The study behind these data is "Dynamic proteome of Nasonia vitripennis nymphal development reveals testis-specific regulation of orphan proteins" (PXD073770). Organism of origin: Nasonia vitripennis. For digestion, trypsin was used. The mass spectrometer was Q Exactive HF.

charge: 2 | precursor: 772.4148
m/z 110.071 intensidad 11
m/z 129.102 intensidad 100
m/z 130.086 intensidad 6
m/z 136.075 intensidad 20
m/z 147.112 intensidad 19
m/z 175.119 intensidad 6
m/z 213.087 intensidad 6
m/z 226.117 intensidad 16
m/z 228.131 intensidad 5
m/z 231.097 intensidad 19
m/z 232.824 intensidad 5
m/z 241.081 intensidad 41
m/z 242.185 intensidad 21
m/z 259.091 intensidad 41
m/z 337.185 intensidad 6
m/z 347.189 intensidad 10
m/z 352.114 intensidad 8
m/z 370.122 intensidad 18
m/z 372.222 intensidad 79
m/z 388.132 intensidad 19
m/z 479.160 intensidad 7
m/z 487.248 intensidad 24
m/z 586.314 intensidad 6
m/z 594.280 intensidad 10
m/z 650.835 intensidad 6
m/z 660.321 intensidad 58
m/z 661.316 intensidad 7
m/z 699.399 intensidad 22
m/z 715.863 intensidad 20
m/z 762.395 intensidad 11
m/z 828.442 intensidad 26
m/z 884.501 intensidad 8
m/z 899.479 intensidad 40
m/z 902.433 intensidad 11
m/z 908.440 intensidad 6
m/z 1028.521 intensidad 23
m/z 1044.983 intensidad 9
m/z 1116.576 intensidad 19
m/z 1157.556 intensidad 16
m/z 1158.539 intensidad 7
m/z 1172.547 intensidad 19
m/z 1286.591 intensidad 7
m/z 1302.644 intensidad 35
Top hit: LKGETIEIPTDAEK
Certainty: secure, 99%
Modifications: none | Calculated monoisotopic mass: 1542.8141 Da | Intensity explained: 36% | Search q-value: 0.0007 | Observed mass: 1542.815 Da
Interpreted peaks: 129.102 [y1-H2O]; 660.321 [y6]; 1302.644 [y12]; 242.185 [b2]; 715.863 [y13²⁺]; 147.112 [y1]; 1116.576 [y10]; 902.433 [y8]; 347.189 [y3]; 884.501 [b8]; 130.086 [y1-NH3]